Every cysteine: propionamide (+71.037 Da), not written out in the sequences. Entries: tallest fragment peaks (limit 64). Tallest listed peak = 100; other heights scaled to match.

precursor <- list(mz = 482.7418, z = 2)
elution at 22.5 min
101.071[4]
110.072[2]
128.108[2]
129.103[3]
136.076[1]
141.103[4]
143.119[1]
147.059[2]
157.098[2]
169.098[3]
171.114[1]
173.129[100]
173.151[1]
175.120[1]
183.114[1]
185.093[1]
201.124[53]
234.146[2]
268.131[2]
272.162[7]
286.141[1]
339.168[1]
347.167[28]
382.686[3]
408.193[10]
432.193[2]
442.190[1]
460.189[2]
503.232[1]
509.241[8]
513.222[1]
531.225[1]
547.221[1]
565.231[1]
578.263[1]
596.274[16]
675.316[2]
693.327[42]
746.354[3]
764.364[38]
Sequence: TVAPSTCSK
How sure: 99%
Modifications: only the fixed ones; Elemental formula: C39H69N11O15S; Mass error: -0.5 ppm; Intensity explained: 94%; Backbone bonds with an ion: 6 of 8; Residues the ladder does not order: T1-V2, S8-K9
Ion assignments:
y2 +SK	234.146
y3 +C	408.193
y4 +T	509.241
y5 +S	596.274
y6 +P	693.327
y6++	347.167
y7 +A	764.364
y7++	382.686
b2 +TV	201.124
b3 +A	272.162
y1-H2O	129.103
y5-H2O	578.263
y6-H2O	675.316
y7-H2O	746.354
b2-H2O	183.114
a2	173.129
int. AP-CO	141.103
int. VA-CO	143.119
int. PS-CO	157.098
int. AP	169.098
int. VA	171.114
int. PS	185.093
int. PST-H2O	268.131
int. PST	286.141
int. PSTC	460.189
int. PSTCS	547.221

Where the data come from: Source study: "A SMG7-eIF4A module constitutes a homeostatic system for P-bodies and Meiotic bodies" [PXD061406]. Sample origin: Arabidopsis thaliana. Digestion of the proteins employed trypsin. The spectra come from LTQ Orbitrap Elite, and fragmentation was by HCD.